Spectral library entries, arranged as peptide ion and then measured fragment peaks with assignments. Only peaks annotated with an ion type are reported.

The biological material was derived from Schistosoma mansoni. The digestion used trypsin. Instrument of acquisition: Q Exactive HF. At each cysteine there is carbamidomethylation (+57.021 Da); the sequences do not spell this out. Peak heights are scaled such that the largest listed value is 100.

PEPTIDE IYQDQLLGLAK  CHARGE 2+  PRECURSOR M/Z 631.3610
101.0713 <22.1> imm Q,
129.1020 <22.9> y1-H2O+,
130.0860 <11.0> y1-NH3+,
136.0754 <100.0> imm Y,
147.1126 <20.1> y1+,
201.1230 <34.3> y2-NH3+,
218.1496 <15.5> y2+,
227.1757 <4.1> int. LL,
244.0924 <13.3> int. QD,
249.1592 <60.7> a2+,
277.1538 <6.5> b2+,
292.1288 <6.5> int. YQ,
331.2340 <6.7> y3+,
357.1765 <10.8> int. DQL,
372.1508 <4.6> int. QDQ,
388.2552 <41.2> y4+,
405.2164 <5.1> b3+,
485.2359 <6.8> int. QDQL,
501.3386 <29.1> y5+,
520.2377 <17.0> b4+,
614.4233 <10.1> y6+,
725.4594 <6.8> y7-NH3+,
742.4849 <11.5> y7+,
857.5057 <64.9> y8+,
968.5457 <45.9> y9-NH3+,
985.5652 <50.6> y9+,
1148.6270 <21.1> y10+
Certainty: 0.99

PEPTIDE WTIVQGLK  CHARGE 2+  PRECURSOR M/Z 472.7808
72.0814 <20.1> imm V,
84.0449 <3.7> imm Q-NH3,
84.0811 <11.1> imm K-NH3,
86.0968 <41.8> imm L/I,
101.0710 <6.8> imm Q,
129.1021 <13.9> y1-H2O+,
130.0859 <12.4> y1-NH3+,
143.1177 <14.0> int. GL-CO,
147.1126 <21.2> y1+,
159.0912 <100.0> imm W,
171.1126 <9.3> int. GL,
186.0872 <3.5> int. QG,
187.1437 <4.1> int. TI-CO,
197.1286 <8.2> int. TI-H2O,
215.1384 <3.9> int. TI,
228.1340 <7.4> int. VQ,
260.1389 <7.8> a2+,
260.1964 <5.9> y2+,
270.1237 <7.6> b2-H2O+,
285.1561 <8.0> int. VQG,
288.1342 <8.7> b2+,
299.1703 <9.0> int. QGL,
317.2175 <34.7> y3+,
398.2394 <10.1> int. IVQG,
427.2649 <13.6> y4-H2O+,
428.2476 <21.7> y4-NH3+,
445.2765 <27.0> y4+,
544.3444 <77.5> y5+,
657.4293 <74.3> y6+,
758.4753 <77.0> y7+
Certainty: 0.99